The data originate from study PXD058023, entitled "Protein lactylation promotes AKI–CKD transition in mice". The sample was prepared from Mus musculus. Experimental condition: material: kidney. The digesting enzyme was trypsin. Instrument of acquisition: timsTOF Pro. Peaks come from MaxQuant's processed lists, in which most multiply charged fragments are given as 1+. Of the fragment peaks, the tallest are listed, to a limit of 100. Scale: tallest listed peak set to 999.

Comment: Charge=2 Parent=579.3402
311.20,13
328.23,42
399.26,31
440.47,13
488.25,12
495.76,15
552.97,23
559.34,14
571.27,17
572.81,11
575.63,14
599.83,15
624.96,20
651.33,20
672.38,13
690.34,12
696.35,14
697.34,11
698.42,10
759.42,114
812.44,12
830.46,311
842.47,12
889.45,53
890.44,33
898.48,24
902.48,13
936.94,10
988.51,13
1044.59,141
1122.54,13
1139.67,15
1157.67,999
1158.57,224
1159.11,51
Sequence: LK[hydroxyisobutyryl]AAEEIGIK 90%
Modified residues: hydroxyisobutyrylation on K2
Calculated mass: 1156.6703 Da
Precursor error: -3.9 ppm
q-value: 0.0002
Source protein: C-1-tetrahydrofolate synthase, cytoplasmic (Mthfd1, Q922D8)
Observed mass: 1156.666 Da
Residues whose order the peaks leave open: A4-G8, I9-K10
Peaks accounted for: 311.20 [b2-17]; 328.23 [b2]; 399.26 [b3]; 759.42 [y7]; 830.46 [y8]; 898.48 [b8]; 1044.59 [y9]; 1157.67 [prec]